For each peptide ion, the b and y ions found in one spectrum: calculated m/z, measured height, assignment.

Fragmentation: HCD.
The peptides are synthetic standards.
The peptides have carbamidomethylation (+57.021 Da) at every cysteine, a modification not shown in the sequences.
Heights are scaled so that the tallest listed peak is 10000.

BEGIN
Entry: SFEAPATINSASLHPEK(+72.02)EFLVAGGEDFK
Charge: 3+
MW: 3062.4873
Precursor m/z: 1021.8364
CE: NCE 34
mz & relative abundance & annotation \\
147.113 & 2866 & y1 \\
235.108 & 10000 & b2 \\
294.181 & 4478 & y2 \\
298.140 & 911 & y5 2+ \\
364.150 & 8335 & b3 \\
595.272 & 2324 & y5 \\
652.294 & 3640 & y6 \\
723.331 & 7036 & y7 \\
822.399 & 4617 & y8 \\
1315.161 & 3362 & y24 2+ \\
1411.710 & 1761 & y12 \\
1637.806 & 6631 & y14 \\
END

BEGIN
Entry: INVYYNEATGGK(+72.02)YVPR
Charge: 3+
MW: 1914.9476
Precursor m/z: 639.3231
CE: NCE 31
mz & relative abundance & annotation \\
175.119 & 10000 & y1 \\
186.124 & 3013 & y3 2+ \\
228.134 & 4141 & b2 \\
272.172 & 8857 & y2 \\
327.203 & 1205 & b3 \\
367.713 & 546 & y5 2+ \\
371.240 & 2018 & y3 \\
490.266 & 897 & b4 \\
534.303 & 4321 & y4 \\
734.420 & 851 & y5 \\
848.462 & 2996 & y7 \\
949.510 & 1082 & y8 \\
1020.547 & 1207 & y9 \\
1149.590 & 229 & y10 \\
END

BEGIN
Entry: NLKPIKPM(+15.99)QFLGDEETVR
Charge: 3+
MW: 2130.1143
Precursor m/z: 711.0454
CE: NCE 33
mz & relative abundance & annotation \\
175.119 & 2310 & y1 \\
228.134 & 2454 & b2 \\
274.187 & 238 & y2 \\
356.229 & 239 & b3 \\
375.235 & 966 & y3 \\
453.282 & 270 & b4 \\
504.278 & 898 & y4 \\
566.366 & 368 & b5 \\
633.320 & 3401 & y5 \\
670.811 & 143 & y11 2+ \\
694.461 & 221 & b6 \\
719.338 & 3792 & y12 2+ \\
748.347 & 1221 & y6 \\
783.385 & 3408 & y13 2+ \\
805.369 & 8691 & y7 \\
814.429 & 349 & b14 2+ \\
839.927 & 430 & y14 2+ \\
888.453 & 10000 & y15 2+ \\
918.453 & 5288 & y8 \\
952.501 & 3228 & y16 2+ \\
1065.521 & 3198 & y9 \\
1193.580 & 2349 & y10 \\
1340.615 & 420 & y11 \\
1437.668 & 6147 & y12 \\
1565.763 & 261 & y13 \\
END

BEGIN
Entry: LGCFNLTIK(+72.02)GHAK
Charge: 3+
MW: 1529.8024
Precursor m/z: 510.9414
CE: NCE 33
mz & relative abundance & annotation \\
147.113 & 3054 & y1 \\
171.113 & 1881 & b2 \\
218.150 & 1500 & y2 \\
306.677 & 681 & y5 2+ \\
331.143 & 1328 & b3 \\
355.209 & 1799 & y3 \\
363.219 & 424 & y6 2+ \\
412.230 & 5229 & y4 \\
413.743 & 543 & y7 2+ \\
600.840 & 588 & y10 2+ \\
612.346 & 10000 & y5 \\
725.430 & 7266 & y6 \\
826.478 & 7603 & y7 \\
939.562 & 2388 & y8 \\
1053.605 & 1852 & y9 \\
1200.674 & 1361 & y10 \\
END

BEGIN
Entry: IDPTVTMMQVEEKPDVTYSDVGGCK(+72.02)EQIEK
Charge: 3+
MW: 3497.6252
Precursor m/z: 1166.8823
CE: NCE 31
mz & relative abundance & annotation \\
147.113 & 4556 & y1 \\
229.118 & 7314 & b2 \\
259.153 & 1078 & y4 2+ \\
276.155 & 6685 & y2 \\
326.171 & 490 & b3 \\
389.239 & 3489 & y3 \\
427.219 & 3718 & b4 \\
517.298 & 4102 & y4 \\
526.287 & 5259 & b5 \\
532.258 & 1175 & y8 2+ \\
560.769 & 690 & y9 2+ \\
627.335 & 2440 & b6 \\
646.341 & 4885 & y5 \\
758.375 & 4500 & b7 \\
846.457 & 4336 & y6 \\
857.905 & 145 & b15 2+ \\
889.416 & 4778 & b8 \\
907.439 & 1310 & b16 2+ \\
1017.474 & 5068 & b9 \\
1063.010 & 146 & y18 2+ \\
1063.509 & 2915 & y8 \\
1116.543 & 3979 & b10 \\
1120.530 & 10000 & y9 \\
1192.052 & 121 & y20 2+ \\
1247.080 & 169 & b23 2+ \\
1334.626 & 78 & y11 \\
1374.628 & 566 & b12 \\
1491.674 & 146 & b26 2+ \\
1502.723 & 261 & b13 \\
1813.871 & 565 & b16 \\
1996.917 & 299 & y17 \\
END

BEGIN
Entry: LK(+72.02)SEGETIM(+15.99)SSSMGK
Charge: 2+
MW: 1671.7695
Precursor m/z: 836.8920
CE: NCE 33
mz & relative abundance & annotation \\
147.113 & 1882 & y1 \\
204.134 & 2073 & y2 \\
314.207 & 10000 & b2 \\
335.175 & 1300 & y3 \\
401.239 & 3027 & b3 \\
422.207 & 2910 & y4 \\
509.239 & 1775 & y5 \\
596.271 & 4622 & y6 \\
743.306 & 3191 & y7 \\
856.390 & 1617 & y8 \\
957.438 & 2343 & y9 \\
1086.481 & 782 & y10 \\
1143.502 & 3298 & y11 \\
1272.545 & 1523 & y12 \\
1359.577 & 7505 & y13 \\
END

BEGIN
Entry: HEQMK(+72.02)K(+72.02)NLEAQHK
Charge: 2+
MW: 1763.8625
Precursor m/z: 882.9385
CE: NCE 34
mz & relative abundance & annotation \\
147.113 & 1105 & y1 \\
267.109 & 10000 & b2 \\
284.172 & 5615 & y2 \\
395.167 & 2859 & b3 \\
412.230 & 944 & y3 \\
483.267 & 2954 & y4 \\
520.745 & 639 & b7 2+ \\
526.208 & 2047 & b4 \\
577.287 & 1863 & b8 2+ \\
612.310 & 1676 & y5 \\
677.327 & 326 & b10 2+ \\
685.858 & 421 & y10 2+ \\
725.394 & 1187 & y6 \\
726.324 & 4016 & b5 \\
809.886 & 696 & b12 2+ \\
814.409 & 552 & y12 2+ \\
839.437 & 2683 & y7 \\
926.440 & 3130 & b6 \\
1039.553 & 3645 & y8 \\
1040.483 & 2261 & b7 \\
1153.567 & 2213 & b8 \\
1239.669 & 2810 & y9 \\
1282.610 & 2959 & b9 \\
1353.647 & 3018 & b10 \\
1370.710 & 2979 & y10 \\
1481.705 & 5249 & b11 \\
1498.768 & 2834 & y11 \\
1627.811 & 1602 & y12 \\
END

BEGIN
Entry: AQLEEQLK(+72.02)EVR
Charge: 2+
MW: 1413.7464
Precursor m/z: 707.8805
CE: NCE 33
mz & relative abundance & annotation \\
175.119 & 1802 & y1 \\
200.103 & 9180 & b2 \\
274.187 & 1680 & y2 \\
313.187 & 1654 & b3 \\
358.719 & 154 & y5 2+ \\
403.230 & 2029 & y3 \\
422.748 & 131 & y6 2+ \\
442.230 & 465 & b4 \\
487.269 & 91 & y7 2+ \\
571.272 & 186 & b5 \\
603.346 & 3115 & y4 \\
699.331 & 180 & b6 \\
716.430 & 2688 & y5 \\
812.415 & 125 & b7 \\
844.489 & 3286 & y6 \\
973.531 & 6519 & y7 \\
1102.574 & 8472 & y8 \\
1215.658 & 10000 & y9 \\
END

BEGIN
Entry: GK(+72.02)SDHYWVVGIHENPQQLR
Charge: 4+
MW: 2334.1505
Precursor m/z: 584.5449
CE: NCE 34
mz & relative abundance & annotation \\
175.119 & 4329 & y1 \\
258.145 & 3774 & b2 \\
288.203 & 1127 & y2 \\
299.135 & 797 & b5 2+ \\
321.190 & 1661 & y5 2+ \\
345.177 & 705 & b3 \\
416.262 & 1987 & y3 \\
460.204 & 2472 & b4 \\
473.706 & 1302 & b7 2+ \\
511.262 & 7637 & y8 2+ \\
544.320 & 1110 & y4 \\
567.804 & 547 & y9 2+ \\
596.315 & 4553 & y10 2+ \\
597.263 & 3140 & b5 \\
625.992 & 873 & y15 3+ \\
641.373 & 10000 & y5 \\
645.849 & 7402 & y11 2+ \\
693.345 & 3855 & y17 3+ \\
695.383 & 4541 & y12 2+ \\
755.416 & 8052 & y6 \\
760.326 & 3284 & b6 \\
788.423 & 3918 & y13 2+ \\
847.900 & 930 & b14 2+ \\
869.955 & 2073 & y14 2+ \\
884.458 & 8911 & y7 \\
946.405 & 3286 & b7 \\
1021.517 & 6206 & y8 \\
1039.514 & 764 & y17 2+ \\
1045.474 & 1382 & b8 \\
1134.601 & 654 & y9 \\
1191.623 & 2255 & y10 \\
1290.691 & 745 & y11 \\
END

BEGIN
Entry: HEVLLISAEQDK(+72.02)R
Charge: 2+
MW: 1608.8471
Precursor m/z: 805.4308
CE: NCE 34
mz & relative abundance & annotation \\
175.119 & 2361 & y1 \\
267.109 & 10000 & b2 \\
366.177 & 6182 & b3 \\
375.235 & 6143 & y2 \\
479.261 & 4392 & b4 \\
490.262 & 332 & y3 \\
592.345 & 4263 & b5 \\
618.317 & 704 & b11 2+ \\
618.321 & 704 & y4 \\
705.429 & 1176 & b6 \\
747.363 & 809 & y5 \\
818.400 & 1892 & y6 \\
905.432 & 8218 & y7 \\
1018.516 & 7720 & y8 \\
1131.600 & 6421 & y9 \\
1235.627 & 279 & b11 \\
1244.684 & 6440 & y10 \\
1343.753 & 8232 & y11 \\
1472.796 & 2627 & y12 \\
END

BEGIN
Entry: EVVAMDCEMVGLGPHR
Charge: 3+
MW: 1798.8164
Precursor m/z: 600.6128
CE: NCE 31
mz & relative abundance & annotation \\
175.119 & 8203 & y1 \\
205.119 & 698 & y3 2+ \\
229.118 & 6978 & b2 \\
233.630 & 487 & y4 2+ \\
290.172 & 396 & y5 2+ \\
318.682 & 580 & y6 2+ \\
328.187 & 1337 & b3 \\
368.217 & 228 & y7 2+ \\
399.224 & 714 & b4 \\
409.231 & 2297 & y3 \\
466.252 & 4880 & y4 \\
498.258 & 167 & y9 2+ \\
578.273 & 1130 & y10 2+ \\
579.336 & 478 & y5 \\
635.787 & 1428 & y11 2+ \\
636.358 & 10000 & y6 \\
701.307 & 1418 & y12 2+ \\
735.426 & 2637 & y7 \\
736.826 & 1561 & y13 2+ \\
786.360 & 125 & y14 2+ \\
866.466 & 1898 & y8 \\
934.365 & 205 & b8 \\
995.509 & 1367 & y9 \\
1155.540 & 1053 & y10 \\
1270.567 & 1249 & y11 \\
END

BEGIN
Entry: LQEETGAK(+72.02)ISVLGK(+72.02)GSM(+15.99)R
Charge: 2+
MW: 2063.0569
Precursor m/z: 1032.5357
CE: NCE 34
mz & relative abundance & annotation \\
175.119 & 3440 & y1 \\
242.150 & 5742 & b2 \\
371.193 & 2725 & b3 \\
466.208 & 4060 & y4 \\
500.235 & 599 & b4 \\
601.283 & 771 & b5 \\
666.324 & 1396 & y5 \\
723.345 & 6567 & y6 \\
729.341 & 729 & b7 \\
836.429 & 4968 & y7 \\
929.457 & 1660 & b8 \\
935.498 & 1876 & y8 \\
1022.530 & 10000 & y9 \\
1135.614 & 5098 & y10 \\
1335.730 & 3845 & y11 \\
1406.767 & 1041 & y12 \\
1463.789 & 2286 & y13 \\
1564.836 & 1633 & y14 \\
1693.879 & 780 & y15 \\
1822.922 & 1128 & y16 \\
END

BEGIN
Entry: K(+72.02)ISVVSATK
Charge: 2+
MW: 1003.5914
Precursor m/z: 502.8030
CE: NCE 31
mz & relative abundance & annotation \\
147.113 & 1873 & y1 \\
248.160 & 1065 & y2 \\
253.153 & 20 & y5 2+ \\
300.192 & 164 & b5 2+ \\
314.207 & 1687 & b2 \\
319.198 & 620 & y3 \\
343.708 & 33 & b6 2+ \\
401.239 & 671 & b3 \\
406.230 & 1559 & y4 \\
500.308 & 258 & b4 \\
505.298 & 1348 & y5 \\
599.376 & 67 & b5 \\
604.366 & 843 & y6 \\
691.398 & 10000 & y7 \\
757.445 & 9 & b7 \\
804.483 & 1421 & y8 \\
END